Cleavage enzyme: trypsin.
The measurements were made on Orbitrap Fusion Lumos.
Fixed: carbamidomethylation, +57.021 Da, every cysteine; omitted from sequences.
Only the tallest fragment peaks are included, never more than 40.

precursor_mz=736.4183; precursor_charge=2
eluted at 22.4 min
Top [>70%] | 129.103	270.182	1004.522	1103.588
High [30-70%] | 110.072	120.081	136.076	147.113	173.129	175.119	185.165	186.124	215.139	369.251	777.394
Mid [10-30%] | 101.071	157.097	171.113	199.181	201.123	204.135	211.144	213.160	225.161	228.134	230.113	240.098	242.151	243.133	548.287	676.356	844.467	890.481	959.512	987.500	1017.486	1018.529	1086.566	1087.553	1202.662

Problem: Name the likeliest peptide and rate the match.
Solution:
  GVIVVNLTQCLAGK | 99%

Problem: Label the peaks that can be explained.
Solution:
mz,ion
270.182,b3
1004.522,y9
129.103,a2
1103.588,y10
777.394,y7
369.251,b4
147.113,y1
185.165,int. VI-CO
215.139,int. LT
186.124,y2-H2O
204.135,y2
548.287,y5
890.481,y8
213.160,int. VI
1202.662,y11
242.151,int. LAG
230.113,int. TQ
101.071,Q immonium
157.097,b2
228.134,int. NL
1086.566,y10-NH3
987.500,y9-NH3

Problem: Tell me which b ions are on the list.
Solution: b2, b3 and b4.

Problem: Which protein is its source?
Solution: L-asparaginase 1 (VC_1995, Q9KQK3), residues 265 to 278.